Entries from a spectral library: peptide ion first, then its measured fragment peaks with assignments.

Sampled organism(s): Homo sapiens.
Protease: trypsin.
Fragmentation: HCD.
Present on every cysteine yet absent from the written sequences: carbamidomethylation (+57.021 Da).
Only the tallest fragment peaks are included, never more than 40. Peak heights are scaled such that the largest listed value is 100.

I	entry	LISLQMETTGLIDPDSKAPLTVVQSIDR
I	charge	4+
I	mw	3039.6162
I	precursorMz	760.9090
m/z	I(rel) (%)	assignment
101.071	26	immonium Q
110.071	21
120.080	91
129.102	38
136.075	58
137.116	37
155.081	20
159.091	19
172.107	23
173.128	35	int IS-CO
175.119	30	y1
185.126	26
185.164	30
199.179	63	a2
200.102	26
201.122	31	int IS
227.174	43	b2
313.186	28
353.215	73
367.231	21
395.227	24
490.259	65	y4
499.246	20	int PDSKA
601.299	19	y5-NH3
618.318	88	y5
668.361	29
705.323	22
717.386	100	y6
813.445	69	y15++
815.431	30	b7
816.453	35	y7
870.949	38	y16++
917.501	29	y8
926.482	23
927.481	26
1056.545	23	b10-H2O
1074.543	26	b10
1127.638	69	y10
1187.634	19	b11
1198.664	19	y11
END
P(correct): 99%